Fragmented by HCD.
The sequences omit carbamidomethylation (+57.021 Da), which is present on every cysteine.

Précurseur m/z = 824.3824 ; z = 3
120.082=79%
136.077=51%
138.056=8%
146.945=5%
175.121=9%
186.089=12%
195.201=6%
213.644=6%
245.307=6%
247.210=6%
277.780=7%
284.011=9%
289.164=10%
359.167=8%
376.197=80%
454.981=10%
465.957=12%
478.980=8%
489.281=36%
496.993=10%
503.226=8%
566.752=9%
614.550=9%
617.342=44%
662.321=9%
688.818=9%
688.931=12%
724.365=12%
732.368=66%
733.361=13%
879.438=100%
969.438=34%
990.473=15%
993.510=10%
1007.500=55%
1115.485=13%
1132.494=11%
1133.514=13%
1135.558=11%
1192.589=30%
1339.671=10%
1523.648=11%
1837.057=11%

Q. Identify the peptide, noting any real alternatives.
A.
#1 SNGPLNGDVDYFGQQFDQISNR, confident, 99%

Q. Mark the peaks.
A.
120.082: F immonium
136.077: Y immonium
175.121: y(1)
186.089: internal GQ
289.164: y(2)
359.167: y(3)-NH3
376.197: y(3)
489.281: y(4)
617.342: y(5)
732.368: y(6)
879.438: y(7)
969.438: b(10)
990.473: y(8)-NH3
1007.500: y(8)
1132.494: b(11)
1135.558: y(9)
1192.589: y(10)

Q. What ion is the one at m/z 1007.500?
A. mz=1007.500; ion=y(8); description=the last 8 residues (QFDQISNR), charge 1+

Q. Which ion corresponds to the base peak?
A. The annotation at m/z 879.438 is y(7), which stands for the last 7 residues (FDQISNR), charge 1+.